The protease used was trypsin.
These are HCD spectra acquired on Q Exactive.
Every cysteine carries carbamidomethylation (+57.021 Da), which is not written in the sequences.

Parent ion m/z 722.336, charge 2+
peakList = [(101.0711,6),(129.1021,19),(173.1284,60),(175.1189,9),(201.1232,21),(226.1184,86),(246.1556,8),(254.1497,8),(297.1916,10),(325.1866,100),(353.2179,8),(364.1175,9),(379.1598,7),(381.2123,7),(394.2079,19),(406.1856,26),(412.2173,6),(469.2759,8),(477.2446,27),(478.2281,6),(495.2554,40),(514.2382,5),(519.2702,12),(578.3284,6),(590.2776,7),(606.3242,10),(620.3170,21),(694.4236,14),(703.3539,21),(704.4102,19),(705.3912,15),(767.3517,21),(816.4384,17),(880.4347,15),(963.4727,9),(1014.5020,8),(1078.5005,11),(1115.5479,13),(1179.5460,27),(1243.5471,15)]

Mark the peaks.
173.1284: a2
175.1189: y1
201.1232: b2
246.1556: y2
364.1175: TDM[Oxidation] internal
406.1856: y3
514.2382: y8^2
519.2702: y4
620.3170: y5
703.3539: y6-CH4SO
767.3517: y6
816.4384: y7-CH4SO
880.4347: y7
963.4727: y8-CH4SO
1078.5005: y9-CH4SO
1179.5460: y10-CH4SO
1243.5471: y10

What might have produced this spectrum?
TVTDM[Oxidation]LM[Oxidation]TICAR (confidence 99%)